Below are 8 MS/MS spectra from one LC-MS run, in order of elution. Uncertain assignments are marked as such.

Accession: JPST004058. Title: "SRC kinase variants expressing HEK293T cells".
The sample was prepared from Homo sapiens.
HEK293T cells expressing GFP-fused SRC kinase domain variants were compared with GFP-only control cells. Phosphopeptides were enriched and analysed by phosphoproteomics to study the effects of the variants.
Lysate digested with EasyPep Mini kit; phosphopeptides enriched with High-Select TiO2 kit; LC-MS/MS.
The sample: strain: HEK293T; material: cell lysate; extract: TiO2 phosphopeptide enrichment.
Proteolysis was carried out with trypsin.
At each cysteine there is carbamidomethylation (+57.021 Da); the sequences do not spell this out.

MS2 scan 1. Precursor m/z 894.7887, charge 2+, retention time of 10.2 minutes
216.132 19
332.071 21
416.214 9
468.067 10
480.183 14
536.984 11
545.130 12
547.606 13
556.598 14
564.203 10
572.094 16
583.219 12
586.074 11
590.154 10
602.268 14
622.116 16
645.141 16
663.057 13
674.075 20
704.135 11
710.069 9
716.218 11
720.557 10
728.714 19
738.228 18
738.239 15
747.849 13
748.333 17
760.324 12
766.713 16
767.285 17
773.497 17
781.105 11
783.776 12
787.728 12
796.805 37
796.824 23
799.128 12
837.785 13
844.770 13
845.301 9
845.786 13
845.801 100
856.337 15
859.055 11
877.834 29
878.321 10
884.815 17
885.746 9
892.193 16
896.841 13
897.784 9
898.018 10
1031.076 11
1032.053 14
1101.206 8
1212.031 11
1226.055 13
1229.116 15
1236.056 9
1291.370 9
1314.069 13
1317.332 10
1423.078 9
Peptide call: SKPS(+79.97)S(+79.97)S(+79.97)EEDEGPGDK - 0.45
Peak identities:
845.801 precursor-H3PO4++
216.132 b2+
738.239 y13-H3PO4++
480.183 b4+
602.268 y6+
716.218 b6-H3PO4+
416.214 y4+
1291.370 y11-H2O+

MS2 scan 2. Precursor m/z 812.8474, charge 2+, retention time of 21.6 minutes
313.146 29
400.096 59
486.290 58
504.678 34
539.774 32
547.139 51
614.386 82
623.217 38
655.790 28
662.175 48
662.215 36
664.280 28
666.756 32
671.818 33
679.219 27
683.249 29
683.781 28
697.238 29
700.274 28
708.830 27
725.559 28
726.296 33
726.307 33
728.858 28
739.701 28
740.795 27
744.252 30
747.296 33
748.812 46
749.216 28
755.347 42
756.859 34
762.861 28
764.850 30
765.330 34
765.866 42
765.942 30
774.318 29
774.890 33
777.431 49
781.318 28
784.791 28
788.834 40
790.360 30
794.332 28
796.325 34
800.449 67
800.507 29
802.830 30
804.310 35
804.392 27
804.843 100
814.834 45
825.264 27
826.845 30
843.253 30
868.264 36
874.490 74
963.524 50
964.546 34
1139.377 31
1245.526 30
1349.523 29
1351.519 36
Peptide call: SSY(+79.97)EDYADKPLEK - 0.98
Peak identities:
614.386 y5+
800.449 y7+
400.096 b3-H2O+
486.290 y4+
547.139 b4+
963.524 y8+
662.175 b5+
539.774 y9++
666.756 b11-NH3++
1139.377 b9+
1349.523 b11+

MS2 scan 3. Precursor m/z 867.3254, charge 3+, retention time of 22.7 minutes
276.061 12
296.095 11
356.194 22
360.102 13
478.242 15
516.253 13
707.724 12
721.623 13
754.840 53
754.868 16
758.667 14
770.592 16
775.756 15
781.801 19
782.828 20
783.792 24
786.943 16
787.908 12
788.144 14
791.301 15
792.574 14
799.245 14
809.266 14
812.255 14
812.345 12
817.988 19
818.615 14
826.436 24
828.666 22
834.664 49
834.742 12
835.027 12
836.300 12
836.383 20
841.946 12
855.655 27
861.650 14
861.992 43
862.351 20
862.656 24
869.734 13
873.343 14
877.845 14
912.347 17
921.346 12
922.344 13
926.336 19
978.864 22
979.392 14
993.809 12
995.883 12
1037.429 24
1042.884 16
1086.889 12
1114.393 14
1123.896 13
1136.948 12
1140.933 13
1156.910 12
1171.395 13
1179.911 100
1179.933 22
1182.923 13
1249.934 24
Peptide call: LQNCEDEDS(+79.97)DEDDELDSVQHK - 0.35; LQNCEDEDSDEDDELDS(+79.97)VQHK - 0.10
Too few site-determining ions to place the modification firmly.
Peak identities, taking the likeliest candidate:
1179.911 y19++
834.664 precursor-H3PO4+++
826.436 y7+
356.194 b3+
1042.884 y17++
786.943 y19+++
478.242 y8++
1114.393 y18-NH3++
861.650 precursor-NH3+++
1171.395 y19-NH3++
360.102 internal DED

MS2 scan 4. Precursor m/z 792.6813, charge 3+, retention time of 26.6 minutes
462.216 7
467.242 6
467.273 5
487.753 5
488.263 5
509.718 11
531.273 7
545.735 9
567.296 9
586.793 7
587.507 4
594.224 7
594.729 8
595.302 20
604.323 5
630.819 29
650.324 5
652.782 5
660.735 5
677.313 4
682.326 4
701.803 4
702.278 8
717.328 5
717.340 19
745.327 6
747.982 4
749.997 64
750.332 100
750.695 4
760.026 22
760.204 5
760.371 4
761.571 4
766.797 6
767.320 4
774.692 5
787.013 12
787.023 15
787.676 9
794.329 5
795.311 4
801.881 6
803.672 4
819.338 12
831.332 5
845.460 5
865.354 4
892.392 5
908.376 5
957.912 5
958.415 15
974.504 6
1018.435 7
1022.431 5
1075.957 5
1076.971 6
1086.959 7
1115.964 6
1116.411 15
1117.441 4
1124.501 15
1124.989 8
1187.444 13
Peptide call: GAPGLAHLQESQAGS(+79.97)DTDVEEGK - 0.90; GAPGLAHLQESQAGSDT(+79.97)DVEEGK - 0.10
Too few site-determining ions to place the modification firmly.
Peak identities, taking the likeliest candidate:
750.332 y21+++ 13C
749.997 y21+++
630.819 b13++
760.026 precursor-H3PO4+++
595.302 b12++
1124.501 y21++
1116.411 y10+
1187.444 y11+
787.013 precursor-NH3+++
509.718 y10-H3PO4++
594.729 y11++ 13C
586.793 b12-NH3++
594.224 y11++
531.273 b11++
1018.435 y10-H3PO4+
1086.959 b21++
462.216 y4+
1115.964 y21-NH3++
801.881 b17-H3PO4++
974.504 b10+
650.324 b14-H2O++
487.753 b10++
604.323 b7+
1022.431 b20++
652.782 y13-H3PO4++
908.376 b18++
957.912 b19++
1075.957 y20++
845.460 b9+
892.392 y8+

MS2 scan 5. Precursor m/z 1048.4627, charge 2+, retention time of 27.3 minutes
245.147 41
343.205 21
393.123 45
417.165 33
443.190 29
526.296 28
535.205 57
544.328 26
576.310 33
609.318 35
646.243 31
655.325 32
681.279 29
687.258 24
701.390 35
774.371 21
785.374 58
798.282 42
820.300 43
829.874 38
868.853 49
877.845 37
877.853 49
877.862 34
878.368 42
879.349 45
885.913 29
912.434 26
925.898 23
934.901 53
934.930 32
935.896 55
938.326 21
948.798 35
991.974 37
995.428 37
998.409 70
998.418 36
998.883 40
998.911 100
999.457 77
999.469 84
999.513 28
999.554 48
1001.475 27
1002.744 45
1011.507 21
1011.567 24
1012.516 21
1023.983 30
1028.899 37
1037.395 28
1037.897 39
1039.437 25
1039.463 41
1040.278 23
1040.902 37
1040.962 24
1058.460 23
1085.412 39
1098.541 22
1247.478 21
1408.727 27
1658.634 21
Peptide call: VELPSEEQVSGS(+79.97)QGPSEEK - 0.20; VELPSEEQVSGSQGPS(+79.97)EEK - 0.15; VELPSEEQVS(+79.97)GSQGPSEEK - 0.05
Too few site-determining ions to place the modification firmly.
Peak identities, taking the likeliest candidate:
998.911 y18++
999.469 precursor-H3PO4++
868.853 y16-H2O++
878.368 y16++ 13C
1039.463 precursor-H2O++
1085.412 y10+
877.862 y16++
655.325 b6+
526.296 b5+
912.434 b8+
925.898 y17-NH3++
1098.541 b10+
774.371 y7+
1011.507 b9+
1012.516 b9+ 13C

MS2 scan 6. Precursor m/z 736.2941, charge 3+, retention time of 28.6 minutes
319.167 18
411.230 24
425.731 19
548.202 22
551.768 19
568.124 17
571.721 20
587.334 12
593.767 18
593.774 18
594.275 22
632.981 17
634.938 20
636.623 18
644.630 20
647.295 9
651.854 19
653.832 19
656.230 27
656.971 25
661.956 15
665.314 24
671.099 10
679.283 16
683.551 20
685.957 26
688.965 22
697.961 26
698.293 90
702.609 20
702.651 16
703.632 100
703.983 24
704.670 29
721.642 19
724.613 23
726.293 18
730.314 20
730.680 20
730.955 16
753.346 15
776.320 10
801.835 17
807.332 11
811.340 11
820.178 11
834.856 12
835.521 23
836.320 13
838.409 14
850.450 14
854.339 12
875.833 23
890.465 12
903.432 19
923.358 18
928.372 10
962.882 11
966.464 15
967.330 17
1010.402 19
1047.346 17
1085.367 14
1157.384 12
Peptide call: TSDGKS(+79.97)PTS(+79.97)PTS(+79.97)PHMPALR - 0.40; TS(+79.97)DGKSPTS(+79.97)PTS(+79.97)PHMPALR - 0.10
Too few site-determining ions to place the modification firmly.
Peak identities, taking the likeliest candidate:
703.632 precursor-H3PO4+++
656.230 b6+
411.230 y7++
875.833 b16-H3PO4++
594.275 y10++ 13C
702.609 y18+++
593.774 y10++
923.358 b9-H3PO4+
836.320 b8-H2O+
890.465 y8-H3PO4+
587.334 y5+
854.339 b8+
776.320 y13++

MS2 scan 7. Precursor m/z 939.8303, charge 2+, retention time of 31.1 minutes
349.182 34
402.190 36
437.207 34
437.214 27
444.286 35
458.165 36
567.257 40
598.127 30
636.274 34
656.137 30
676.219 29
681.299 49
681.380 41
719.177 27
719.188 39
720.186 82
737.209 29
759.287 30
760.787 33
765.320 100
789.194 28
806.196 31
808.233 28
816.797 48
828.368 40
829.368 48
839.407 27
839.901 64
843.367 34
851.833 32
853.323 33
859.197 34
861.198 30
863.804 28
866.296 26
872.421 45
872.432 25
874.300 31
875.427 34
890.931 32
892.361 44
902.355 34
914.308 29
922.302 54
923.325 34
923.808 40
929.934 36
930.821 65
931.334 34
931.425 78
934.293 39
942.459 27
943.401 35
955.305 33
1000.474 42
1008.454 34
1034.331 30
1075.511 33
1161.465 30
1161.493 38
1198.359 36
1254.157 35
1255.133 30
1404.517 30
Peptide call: MDDGGY(+79.97)SMNFNMSSSR - 0.80; MDDGGYS(+79.97)MNFNMSSSR - 0.20
Too few site-determining ions to place the modification firmly.
Peak identities, taking the likeliest candidate:
930.821 precursor-H2O++
681.299 y6+
816.797 y14++
567.257 y5+
828.368 y7+
1198.359 b10+
349.182 y3+
806.196 b7+
874.300 y15++
759.287 y13++
719.177 b6+

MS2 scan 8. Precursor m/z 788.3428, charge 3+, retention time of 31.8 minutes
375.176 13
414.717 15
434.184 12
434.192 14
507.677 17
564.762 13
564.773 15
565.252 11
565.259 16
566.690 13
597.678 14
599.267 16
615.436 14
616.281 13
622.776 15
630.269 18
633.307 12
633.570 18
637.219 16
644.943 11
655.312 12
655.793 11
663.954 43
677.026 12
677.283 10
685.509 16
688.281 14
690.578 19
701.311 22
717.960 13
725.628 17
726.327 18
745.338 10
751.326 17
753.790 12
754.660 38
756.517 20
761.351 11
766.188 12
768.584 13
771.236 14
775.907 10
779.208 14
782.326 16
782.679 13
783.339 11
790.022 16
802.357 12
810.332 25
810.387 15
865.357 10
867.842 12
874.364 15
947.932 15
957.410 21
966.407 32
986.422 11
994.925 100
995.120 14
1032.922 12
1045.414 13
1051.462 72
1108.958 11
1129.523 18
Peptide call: TCIGPSQGN(+0.98)GFDPELY(+79.97)EGGRK - 0.35
Peak identities:
994.925 y18++
1051.462 y19++
754.660 y20+++
966.407 y17++
810.332 y14++
701.311 y19+++
957.410 y17-H2O++
726.327 b7-H2O+
782.326 precursor-H2O+++
565.259 y9++ 13C
874.364 y15++
375.176 b3+
616.281 b6+
564.762 y9++
986.422 y18-NH3++
783.339 b8-H2O+
1108.958 b20++
865.357 y15-H2O++